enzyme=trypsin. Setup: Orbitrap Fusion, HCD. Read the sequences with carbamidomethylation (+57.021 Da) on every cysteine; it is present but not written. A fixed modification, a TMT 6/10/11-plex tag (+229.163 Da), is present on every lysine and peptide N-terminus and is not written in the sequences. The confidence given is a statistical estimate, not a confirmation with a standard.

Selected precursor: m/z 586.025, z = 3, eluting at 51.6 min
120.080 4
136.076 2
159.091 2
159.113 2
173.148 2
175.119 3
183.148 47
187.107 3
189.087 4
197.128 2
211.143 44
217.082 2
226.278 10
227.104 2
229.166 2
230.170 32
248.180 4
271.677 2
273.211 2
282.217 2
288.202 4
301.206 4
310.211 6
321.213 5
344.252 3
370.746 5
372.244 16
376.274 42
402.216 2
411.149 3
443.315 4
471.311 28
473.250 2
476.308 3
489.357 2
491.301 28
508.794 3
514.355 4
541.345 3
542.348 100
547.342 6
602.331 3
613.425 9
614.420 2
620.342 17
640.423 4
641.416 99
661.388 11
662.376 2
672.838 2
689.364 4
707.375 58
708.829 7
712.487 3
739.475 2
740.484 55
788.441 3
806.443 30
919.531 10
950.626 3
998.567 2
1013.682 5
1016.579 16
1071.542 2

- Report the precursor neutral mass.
  Neutral mass = 3 × (m/z − 1.00728) = 1755.053 Da.

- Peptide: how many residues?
  It has 13 residues.

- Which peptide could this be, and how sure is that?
  * AAVAVVPLVSEDK: 0.99

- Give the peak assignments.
  b4 (542.348); b5 (641.416); y4 (707.375); b6 (740.484); internal PL-CO (183.148); internal PL (211.143); y1 (376.274); cleaved tag (230.170); y5 (806.443); b3 (471.311); y2 (491.301); y3 (620.342); b2 (372.244); y7 (1016.579); y6 (919.531); a5 (613.425); internal VPL (310.211); a3 (443.315); b1 (301.206); internal SE-CO (189.087); a4 (514.355); y4-H2O (689.364); a6 (712.487); internal VS (187.107); b8 (950.626); a2 (344.252); y3-H2O (602.331); y7++ (508.794); y7-H2O (998.567); a1 (273.211); internal VP (197.128); internal SE (217.082); internal VS-CO (159.113)

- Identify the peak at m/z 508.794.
  m/z 508.794: y7++, the last 7 residues (PLVSEDK), charge 2+.

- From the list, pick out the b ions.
  b1, b2, b3, b4, b5, b6 and b8.

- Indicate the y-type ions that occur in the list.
  y1, y2, y3, y4, y5, y6 and y7.